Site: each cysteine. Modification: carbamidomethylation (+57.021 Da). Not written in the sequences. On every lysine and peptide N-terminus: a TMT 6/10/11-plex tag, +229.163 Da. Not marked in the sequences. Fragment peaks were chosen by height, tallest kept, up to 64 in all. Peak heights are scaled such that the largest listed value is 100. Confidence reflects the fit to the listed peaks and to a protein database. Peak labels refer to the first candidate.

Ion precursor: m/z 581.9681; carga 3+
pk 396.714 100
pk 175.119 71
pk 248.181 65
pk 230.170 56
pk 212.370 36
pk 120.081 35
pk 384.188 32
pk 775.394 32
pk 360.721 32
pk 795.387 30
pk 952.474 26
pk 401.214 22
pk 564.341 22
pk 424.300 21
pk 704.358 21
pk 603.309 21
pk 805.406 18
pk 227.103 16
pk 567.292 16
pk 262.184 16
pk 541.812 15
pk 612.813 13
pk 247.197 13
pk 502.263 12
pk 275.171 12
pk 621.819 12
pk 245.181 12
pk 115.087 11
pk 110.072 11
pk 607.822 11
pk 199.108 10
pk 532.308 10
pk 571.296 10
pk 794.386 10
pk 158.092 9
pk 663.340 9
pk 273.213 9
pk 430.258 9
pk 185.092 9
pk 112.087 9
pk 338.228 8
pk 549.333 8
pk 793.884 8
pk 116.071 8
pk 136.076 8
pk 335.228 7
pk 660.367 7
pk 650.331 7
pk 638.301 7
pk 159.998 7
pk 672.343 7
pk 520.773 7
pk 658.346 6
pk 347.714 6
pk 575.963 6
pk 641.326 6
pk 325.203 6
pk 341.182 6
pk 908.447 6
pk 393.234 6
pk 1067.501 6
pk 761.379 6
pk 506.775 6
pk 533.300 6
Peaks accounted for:
y1 +R 175.12
y3 +PE 401.21
y4 +T 502.26
y5 +T 603.31
y6 +T 704.36
y7 +T 805.41
y8 +F 952.47
y9 +D 1067.50
b1 +Y 393.23
b2 +R 549.33
b2²⁺ 275.17
b4²⁺ +QD 396.71
b6²⁺ +FT 520.77
b7²⁺ +T 571.30
b8²⁺ +T 621.82
b9²⁺ +T 672.34
y1-NH3 158.09
y3-NH3 384.19
b2-NH3 532.31
b3-NH3 660.37
b4-NH3 775.39
b8-H2O²⁺ 612.81
b9-H2O²⁺ 663.34
precursor-H2O³⁺ 575.96
int(TP) 199.11
int(PE) 227.10
imm. R-NH3 112.09
imm. F 120.08
imm. Y 136.08
intact tag 230.17
Proposed peptides:
- YRQDFTTTTPER (99%)
Theoretical neutral mass: 1742.8791 Da
Error: +2.0 ppm
Share of listed intensity explained: 57%
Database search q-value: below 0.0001
Observed mass: 1742.882 Da
Order not shown by the fragments: P10-E11

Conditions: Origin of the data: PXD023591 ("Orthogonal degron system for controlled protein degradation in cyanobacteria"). The biological material was derived from Synechococcus elongatus PCC 7942 = FACHB-805. Conditions of this sample: strain: PCC 7942; method: TMT labelling, nanoLC-MS/MS Q Exactive HF-X, HCD DDA; mixed conditions: uninduced, 2 h induced, 4 h induced degron system (3 replicates each). The sample was digested using trypsin.